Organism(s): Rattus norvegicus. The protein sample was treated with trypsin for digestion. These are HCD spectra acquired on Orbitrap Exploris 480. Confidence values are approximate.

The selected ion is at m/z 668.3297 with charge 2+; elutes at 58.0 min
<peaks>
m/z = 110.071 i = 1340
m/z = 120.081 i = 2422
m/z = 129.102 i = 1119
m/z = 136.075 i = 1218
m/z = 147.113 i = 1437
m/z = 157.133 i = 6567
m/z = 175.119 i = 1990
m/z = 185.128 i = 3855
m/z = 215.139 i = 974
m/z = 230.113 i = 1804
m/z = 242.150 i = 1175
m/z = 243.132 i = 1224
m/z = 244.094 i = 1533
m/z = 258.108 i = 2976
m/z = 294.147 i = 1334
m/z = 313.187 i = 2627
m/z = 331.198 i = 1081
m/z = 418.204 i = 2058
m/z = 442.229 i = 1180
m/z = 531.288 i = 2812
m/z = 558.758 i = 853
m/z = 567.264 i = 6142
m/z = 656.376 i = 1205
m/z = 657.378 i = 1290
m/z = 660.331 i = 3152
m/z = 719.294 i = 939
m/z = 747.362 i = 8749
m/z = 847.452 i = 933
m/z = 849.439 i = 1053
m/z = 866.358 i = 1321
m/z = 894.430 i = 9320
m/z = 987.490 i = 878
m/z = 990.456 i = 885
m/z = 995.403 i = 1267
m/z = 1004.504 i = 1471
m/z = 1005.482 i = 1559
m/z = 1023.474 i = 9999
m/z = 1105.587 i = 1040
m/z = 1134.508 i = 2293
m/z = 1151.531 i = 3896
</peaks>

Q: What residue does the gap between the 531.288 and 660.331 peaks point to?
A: Gap 129.043: glutamate (E), residue mass 129.043.

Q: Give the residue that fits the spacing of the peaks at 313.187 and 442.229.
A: Gap of 129.042 observed, consistent with residue mass 129.043 for glutamate (E).

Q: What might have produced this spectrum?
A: ALQEFSELNER
Confidence: 0.99
Other possibilities: n/a

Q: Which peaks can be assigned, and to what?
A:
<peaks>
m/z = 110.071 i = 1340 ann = unassigned
m/z = 120.081 i = 2422 ann = imm. F
m/z = 129.102 i = 1119 ann = unassigned
m/z = 136.075 i = 1218 ann = unassigned
m/z = 147.113 i = 1437 ann = unassigned
m/z = 157.133 i = 6567 ann = a2
m/z = 175.119 i = 1990 ann = y1
m/z = 185.128 i = 3855 ann = b2
m/z = 215.139 i = 974 ann = int. EL-CO
m/z = 230.113 i = 1804 ann = int. QE-CO
m/z = 242.150 i = 1175 ann = int. LQ
m/z = 243.132 i = 1224 ann = int. EL
m/z = 244.094 i = 1533 ann = int. NE
m/z = 258.108 i = 2976 ann = int. QE
m/z = 294.147 i = 1334 ann = unassigned
m/z = 313.187 i = 2627 ann = b3
m/z = 331.198 i = 1081 ann = unassigned
m/z = 418.204 i = 2058 ann = y3
m/z = 442.229 i = 1180 ann = b4
m/z = 531.288 i = 2812 ann = y4
m/z = 558.758 i = 853 ann = unassigned
m/z = 567.264 i = 6142 ann = y9-H2O^2
m/z = 656.376 i = 1205 ann = unassigned
m/z = 657.378 i = 1290 ann = unassigned
m/z = 660.331 i = 3152 ann = y5
m/z = 719.294 i = 939 ann = unassigned
m/z = 747.362 i = 8749 ann = y6
m/z = 847.452 i = 933 ann = unassigned
m/z = 849.439 i = 1053 ann = unassigned
m/z = 866.358 i = 1321 ann = unassigned
m/z = 894.430 i = 9320 ann = y7
m/z = 987.490 i = 878 ann = unassigned
m/z = 990.456 i = 885 ann = unassigned
m/z = 995.403 i = 1267 ann = unassigned
m/z = 1004.504 i = 1471 ann = unassigned
m/z = 1005.482 i = 1559 ann = unassigned
m/z = 1023.474 i = 9999 ann = y8
m/z = 1105.587 i = 1040 ann = unassigned
m/z = 1134.508 i = 2293 ann = y9-NH3
m/z = 1151.531 i = 3896 ann = y9
</peaks>

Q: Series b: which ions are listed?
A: b2, b3 and b4.

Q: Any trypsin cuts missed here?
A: None present.

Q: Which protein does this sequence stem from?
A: Serine/threonine-protein kinase MRCK beta (Cdc42bpb, Q7TT49), residues 573 to 583.

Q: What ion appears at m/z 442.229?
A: The ion b4 gives the peak at m/z 442.229; it corresponds to the first 4 residues (ALQE), charge 1+.